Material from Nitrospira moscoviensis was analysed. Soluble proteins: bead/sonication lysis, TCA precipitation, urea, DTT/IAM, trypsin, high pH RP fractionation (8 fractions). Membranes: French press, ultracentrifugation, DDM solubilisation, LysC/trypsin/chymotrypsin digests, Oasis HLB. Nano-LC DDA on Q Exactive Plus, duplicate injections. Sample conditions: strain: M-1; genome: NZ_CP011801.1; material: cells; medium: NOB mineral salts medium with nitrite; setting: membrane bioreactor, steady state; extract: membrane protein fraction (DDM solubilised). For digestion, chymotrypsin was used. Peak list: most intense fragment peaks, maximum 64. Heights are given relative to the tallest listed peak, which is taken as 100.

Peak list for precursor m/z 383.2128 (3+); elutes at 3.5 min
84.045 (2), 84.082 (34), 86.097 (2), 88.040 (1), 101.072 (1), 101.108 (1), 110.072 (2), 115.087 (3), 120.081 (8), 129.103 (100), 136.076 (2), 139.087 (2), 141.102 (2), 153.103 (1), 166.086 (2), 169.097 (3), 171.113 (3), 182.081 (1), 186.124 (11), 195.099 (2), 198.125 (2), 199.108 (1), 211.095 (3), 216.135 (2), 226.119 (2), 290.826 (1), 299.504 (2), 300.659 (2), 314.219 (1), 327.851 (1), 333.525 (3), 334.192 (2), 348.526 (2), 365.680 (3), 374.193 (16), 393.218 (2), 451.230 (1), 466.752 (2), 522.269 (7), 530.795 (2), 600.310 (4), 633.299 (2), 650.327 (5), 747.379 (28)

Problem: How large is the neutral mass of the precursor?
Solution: 1146.617 Da, calculated as (m/z − 1.00728) × 3.

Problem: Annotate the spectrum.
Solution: imm. E-H2O 84.05, imm. K-NH3 84.08, imm. Q 101.07, imm. K 101.11, imm. F 120.08, y1 166.09, b2-H2O 198.13, b2-NH3 199.11, b2 216.14, y3^2 226.12, internal-KGK 314.22, y6-NH3^2 365.68, y6^2 374.19, y3 451.23, y8^2 466.75, y4 522.27, y9^2 530.80, y5-NH3 633.30, y5 650.33, y6 747.38

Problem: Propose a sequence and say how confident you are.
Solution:
  SKGKPQAREF: almost certain

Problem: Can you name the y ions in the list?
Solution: y1, y3, y4, y5, y6, y8 and y9.

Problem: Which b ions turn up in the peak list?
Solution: b2.